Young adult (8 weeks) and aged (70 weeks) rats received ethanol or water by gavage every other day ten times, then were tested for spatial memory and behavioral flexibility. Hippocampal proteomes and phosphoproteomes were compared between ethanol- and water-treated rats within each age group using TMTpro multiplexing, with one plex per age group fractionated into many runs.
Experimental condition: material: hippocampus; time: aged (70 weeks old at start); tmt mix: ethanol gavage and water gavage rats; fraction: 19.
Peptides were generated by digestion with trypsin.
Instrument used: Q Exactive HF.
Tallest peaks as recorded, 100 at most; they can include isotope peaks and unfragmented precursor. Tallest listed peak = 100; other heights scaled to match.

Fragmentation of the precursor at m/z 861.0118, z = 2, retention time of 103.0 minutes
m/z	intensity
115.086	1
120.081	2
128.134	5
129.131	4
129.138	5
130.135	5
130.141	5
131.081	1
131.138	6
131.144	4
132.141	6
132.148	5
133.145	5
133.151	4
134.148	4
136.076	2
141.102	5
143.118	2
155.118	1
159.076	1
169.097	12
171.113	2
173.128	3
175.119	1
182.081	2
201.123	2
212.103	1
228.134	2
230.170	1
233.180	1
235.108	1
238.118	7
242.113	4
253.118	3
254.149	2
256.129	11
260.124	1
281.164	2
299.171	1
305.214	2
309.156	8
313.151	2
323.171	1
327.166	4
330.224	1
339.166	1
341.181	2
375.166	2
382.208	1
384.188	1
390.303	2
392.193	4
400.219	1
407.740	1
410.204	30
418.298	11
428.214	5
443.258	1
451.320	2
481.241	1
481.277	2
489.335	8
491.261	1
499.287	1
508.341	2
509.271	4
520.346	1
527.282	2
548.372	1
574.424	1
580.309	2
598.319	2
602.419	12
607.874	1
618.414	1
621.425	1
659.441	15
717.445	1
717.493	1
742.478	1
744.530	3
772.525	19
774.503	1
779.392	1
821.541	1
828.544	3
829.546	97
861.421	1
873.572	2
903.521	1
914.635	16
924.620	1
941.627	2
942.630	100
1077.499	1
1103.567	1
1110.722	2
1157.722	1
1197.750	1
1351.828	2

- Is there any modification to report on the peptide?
  Yes, namely a TMTpro tag on the N-terminus.

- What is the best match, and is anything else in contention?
  [TMTpro]-IALGLGIPASATVAY
Reliability: near certain, 99%

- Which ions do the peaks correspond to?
  m/z 182.081: y1
m/z 253.118: y2
m/z 779.392: y8
m/z 418.298: b1
m/z 489.335: b2
m/z 602.419: b3
m/z 659.441: b4
m/z 772.525: b5
m/z 829.546: b6
m/z 942.630: b7
m/z 1110.722: b9
m/z 1197.750: b10
m/z 235.108: y2-H2O
m/z 924.620: b7-H2O
m/z 1351.828: b12-H2O
m/z 390.303: a1
m/z 574.424: a3
m/z 744.530: a5
m/z 914.635: a7
m/z 131.081: int. AS-CO
m/z 141.102: int. PA-CO
m/z 143.118: int. LG-CO
m/z 159.076: int. AS
m/z 169.097: int. PA
m/z 171.113: int. LG
m/z 173.128: int. TV-CO
m/z 201.123: int. TV
m/z 228.134: int. GLG
m/z 238.118: int. PAS-H2O
m/z 242.113: int. SAT-H2O
m/z 256.129: int. PAS
m/z 260.124: int. SAT
m/z 327.166: int. PASA
m/z 428.214: int. PASAT
m/z 527.282: int. PASATV
m/z 136.076: imm Y
m/z 305.214: cleaved tag
m/z 128.134: reporter
m/z 129.131: reporter
m/z 129.138: reporter
m/z 130.135: reporter
m/z 130.141: reporter
m/z 131.138: reporter
m/z 131.144: reporter
m/z 132.141: reporter
m/z 132.148: reporter
m/z 133.145: reporter
m/z 133.151: reporter
m/z 134.148: reporter